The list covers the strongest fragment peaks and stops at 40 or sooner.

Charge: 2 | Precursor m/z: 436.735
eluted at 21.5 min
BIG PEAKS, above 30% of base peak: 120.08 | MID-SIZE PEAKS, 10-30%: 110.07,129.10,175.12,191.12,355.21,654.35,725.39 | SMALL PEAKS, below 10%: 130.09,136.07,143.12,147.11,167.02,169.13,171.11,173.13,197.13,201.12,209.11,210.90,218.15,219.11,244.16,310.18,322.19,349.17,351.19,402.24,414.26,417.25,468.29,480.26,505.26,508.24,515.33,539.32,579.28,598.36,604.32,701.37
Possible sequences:
* FADAIHAK (99%)
Formula: C40H61N11O11
Calculated mass: 871.4552 Da
Explained intensity: 65%
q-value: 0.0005
Residues whose order the peaks leave open: none
Peak labels: 120.08 -> immonium F; 191.12 -> a2; 110.07 -> immonium H; 355.21 -> y3; 654.35 -> y6; 725.39 -> y7; 129.10 -> y1-H2O; 219.11 -> b2; 539.32 -> y5; 130.09 -> y1-NH3; 147.11 -> y1; 218.15 -> y2; 322.19 -> int(AIH); 201.12 -> y2-NH3; 468.29 -> y4

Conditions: The sample was digested using trypsin. The spectra were recorded on Q Exactive HF-X.